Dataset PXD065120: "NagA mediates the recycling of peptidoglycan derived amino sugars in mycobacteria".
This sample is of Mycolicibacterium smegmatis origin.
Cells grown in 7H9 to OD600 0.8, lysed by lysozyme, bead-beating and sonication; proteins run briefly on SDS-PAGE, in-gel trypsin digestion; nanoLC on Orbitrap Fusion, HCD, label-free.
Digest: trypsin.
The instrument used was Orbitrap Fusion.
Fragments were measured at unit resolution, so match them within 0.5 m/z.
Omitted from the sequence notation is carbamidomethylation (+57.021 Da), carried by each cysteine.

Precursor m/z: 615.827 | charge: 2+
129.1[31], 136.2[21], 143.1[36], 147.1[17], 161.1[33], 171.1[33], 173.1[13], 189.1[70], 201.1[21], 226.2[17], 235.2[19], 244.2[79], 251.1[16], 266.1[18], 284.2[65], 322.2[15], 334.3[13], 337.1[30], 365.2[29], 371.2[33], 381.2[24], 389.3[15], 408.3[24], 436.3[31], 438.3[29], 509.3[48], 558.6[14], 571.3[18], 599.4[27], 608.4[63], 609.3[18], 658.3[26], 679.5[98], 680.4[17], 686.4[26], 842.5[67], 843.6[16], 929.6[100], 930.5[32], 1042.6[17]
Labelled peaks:
y1 +K: 147.1
y2 +P: 244.2
y3 +H: 381.2
y4 +G: 438.3
y5 +A: 509.3
y6 +V: 608.4
y7 +A: 679.5
y8 +Y: 842.5
y9 +S: 929.6
y10 +L: 1042.6
b2 +ST: 189.1
b4 +LS: 389.3
y1-H2O: 129.1
y2-H2O: 226.2
b2-H2O: 171.1
b3-H2O: 284.2
b4-H2O: 371.2
a2: 161.1
immonium Y: 136.2
y6 M+1: 609.3
y7 M+1: 680.4
y8 M+1: 843.6
y9 M+1: 930.5
Top candidate: STLSYAVAGHPK
Match confidence: 99%
Molecular formula: C55H87N15O17 | Bond coverage: 10 of 11 | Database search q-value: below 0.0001 | Source protein: FeS assembly ATPase SufC (sufC, A0QX01) | Protein's organism: Mycolicibacterium smegmatis | Observed mass: 1229.639 Da | Order not fixed by the main ion series: S1-T2